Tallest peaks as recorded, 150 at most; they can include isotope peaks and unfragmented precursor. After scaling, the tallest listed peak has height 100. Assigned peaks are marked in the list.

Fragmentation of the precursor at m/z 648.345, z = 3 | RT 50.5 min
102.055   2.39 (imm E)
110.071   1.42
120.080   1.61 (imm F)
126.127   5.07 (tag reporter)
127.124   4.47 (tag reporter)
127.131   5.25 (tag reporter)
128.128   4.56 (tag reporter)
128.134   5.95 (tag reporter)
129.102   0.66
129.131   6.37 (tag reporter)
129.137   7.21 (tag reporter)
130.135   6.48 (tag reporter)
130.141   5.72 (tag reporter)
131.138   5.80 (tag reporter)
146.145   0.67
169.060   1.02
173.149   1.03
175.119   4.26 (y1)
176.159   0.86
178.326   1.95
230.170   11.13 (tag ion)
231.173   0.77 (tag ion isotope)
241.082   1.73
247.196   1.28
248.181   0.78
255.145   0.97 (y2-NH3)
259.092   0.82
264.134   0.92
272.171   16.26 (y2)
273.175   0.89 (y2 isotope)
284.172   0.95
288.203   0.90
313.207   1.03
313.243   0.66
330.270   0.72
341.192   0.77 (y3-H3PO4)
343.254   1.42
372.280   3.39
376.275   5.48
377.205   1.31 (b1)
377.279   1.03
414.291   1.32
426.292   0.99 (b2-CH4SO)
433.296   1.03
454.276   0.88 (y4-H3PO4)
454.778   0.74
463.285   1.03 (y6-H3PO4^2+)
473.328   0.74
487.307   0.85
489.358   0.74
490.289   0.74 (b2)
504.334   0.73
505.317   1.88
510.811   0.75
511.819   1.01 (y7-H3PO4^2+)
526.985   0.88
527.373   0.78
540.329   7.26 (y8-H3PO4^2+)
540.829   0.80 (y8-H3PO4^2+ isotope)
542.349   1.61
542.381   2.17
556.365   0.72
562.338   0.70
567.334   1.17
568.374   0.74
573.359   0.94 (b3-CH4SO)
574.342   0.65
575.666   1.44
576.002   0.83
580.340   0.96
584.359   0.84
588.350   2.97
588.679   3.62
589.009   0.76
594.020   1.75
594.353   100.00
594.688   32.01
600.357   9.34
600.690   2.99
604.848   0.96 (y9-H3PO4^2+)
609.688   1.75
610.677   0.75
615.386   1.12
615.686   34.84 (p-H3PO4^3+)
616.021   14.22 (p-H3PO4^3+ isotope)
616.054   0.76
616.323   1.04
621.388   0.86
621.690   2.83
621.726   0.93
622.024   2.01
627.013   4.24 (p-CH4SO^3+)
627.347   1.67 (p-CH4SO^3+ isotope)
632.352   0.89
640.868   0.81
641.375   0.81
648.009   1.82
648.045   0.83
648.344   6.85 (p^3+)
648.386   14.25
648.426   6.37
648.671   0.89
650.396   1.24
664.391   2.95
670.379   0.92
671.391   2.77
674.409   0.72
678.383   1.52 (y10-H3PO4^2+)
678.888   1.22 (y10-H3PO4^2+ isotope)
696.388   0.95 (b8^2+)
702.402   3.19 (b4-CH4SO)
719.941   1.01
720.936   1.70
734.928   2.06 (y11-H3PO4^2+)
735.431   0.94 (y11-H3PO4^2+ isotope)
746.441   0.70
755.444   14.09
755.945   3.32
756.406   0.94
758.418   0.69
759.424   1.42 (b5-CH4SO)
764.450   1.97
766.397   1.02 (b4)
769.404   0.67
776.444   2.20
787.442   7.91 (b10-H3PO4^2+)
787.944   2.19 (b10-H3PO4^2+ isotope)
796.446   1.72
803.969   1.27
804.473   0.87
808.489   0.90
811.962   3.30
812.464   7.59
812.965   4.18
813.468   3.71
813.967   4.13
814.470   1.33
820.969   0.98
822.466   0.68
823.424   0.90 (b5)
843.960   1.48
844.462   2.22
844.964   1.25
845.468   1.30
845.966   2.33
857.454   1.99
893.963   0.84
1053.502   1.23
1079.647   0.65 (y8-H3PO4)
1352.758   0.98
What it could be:
1) (+229.16)-M(+15.99)IFEGPNK(+229.16)LS(+79.97)PR, near certain, 99%
Monoisotopic mass: 1942.0153 Da | Explained intensity: 38% | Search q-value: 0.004 | Source protein: Pre-mRNA cleavage complex 2 protein Pcf11 (Pcf11, G3X9Z4) | Location: 768-779 | Protein's organism: Mus musculus

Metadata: The sample is from Mus musculus. Sample details: strain: C57BL/6J; material: quadriceps muscle; extract: TiO2 phosphopeptide enrichment (acetyl-lysine flow-through); sex: female; mixed groups: young, aged, aged + Corylin, pooled reference. Protease for the digest: trypsin. Mass spectrometer: Orbitrap Fusion Lumos.